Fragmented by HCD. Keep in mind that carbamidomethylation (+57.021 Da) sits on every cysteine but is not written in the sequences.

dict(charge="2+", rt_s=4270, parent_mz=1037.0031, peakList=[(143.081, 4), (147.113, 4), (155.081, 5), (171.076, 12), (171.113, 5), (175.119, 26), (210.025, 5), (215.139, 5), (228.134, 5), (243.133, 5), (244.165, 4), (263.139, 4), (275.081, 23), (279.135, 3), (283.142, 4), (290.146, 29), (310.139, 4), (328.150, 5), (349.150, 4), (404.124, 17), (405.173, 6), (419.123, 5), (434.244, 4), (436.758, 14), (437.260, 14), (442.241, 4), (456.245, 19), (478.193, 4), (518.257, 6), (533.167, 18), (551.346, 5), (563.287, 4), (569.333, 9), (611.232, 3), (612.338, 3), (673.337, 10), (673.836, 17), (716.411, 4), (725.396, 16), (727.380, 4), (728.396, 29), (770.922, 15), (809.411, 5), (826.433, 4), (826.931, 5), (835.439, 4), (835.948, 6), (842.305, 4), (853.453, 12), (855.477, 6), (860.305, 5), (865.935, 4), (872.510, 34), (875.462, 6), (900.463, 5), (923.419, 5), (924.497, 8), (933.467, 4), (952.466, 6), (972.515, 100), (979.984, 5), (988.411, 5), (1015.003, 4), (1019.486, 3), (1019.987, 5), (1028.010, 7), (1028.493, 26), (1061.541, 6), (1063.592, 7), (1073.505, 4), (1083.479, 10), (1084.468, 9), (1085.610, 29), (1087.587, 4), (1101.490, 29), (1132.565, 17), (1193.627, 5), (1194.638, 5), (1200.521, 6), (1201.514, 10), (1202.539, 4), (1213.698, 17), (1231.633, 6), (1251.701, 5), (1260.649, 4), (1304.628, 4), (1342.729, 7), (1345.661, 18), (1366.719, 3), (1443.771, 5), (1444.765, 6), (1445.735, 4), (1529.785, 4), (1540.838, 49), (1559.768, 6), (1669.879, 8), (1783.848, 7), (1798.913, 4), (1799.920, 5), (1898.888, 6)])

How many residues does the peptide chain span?
Residues: 17.

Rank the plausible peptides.
NCEEPTEKLPFPIIDDR, probability 99%

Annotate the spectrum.
y1 175.119
b2 275.081
y2 290.146
internal EPT-H2O 310.139
internal EPT 328.150
b3 404.124
y3 405.173
internal CEE 419.123
internal PTEK 456.245
y4 518.257
b4 533.167
internal PTEKL 569.333
y6 728.396
y13++ 770.922
y14-H2O++ 826.433
y14-NH3++ 826.931
y14++ 835.439
y14++ 13C 835.948
b7-H2O 842.305
b7 860.305
y7 875.462
y8 972.515
y16++ 979.984
b8 988.411
p-NH3++ 1028.493
b9-H2O 1083.479
b9-NH3 1084.468
y9 1085.610
b9 1101.490
y10 1213.698
y11 1342.729
y12 1443.771
y12 13C 1444.765
y13 1540.838
y14 1669.879
b15 1783.848
y15 1798.913
y15 13C 1799.920
b16 1898.888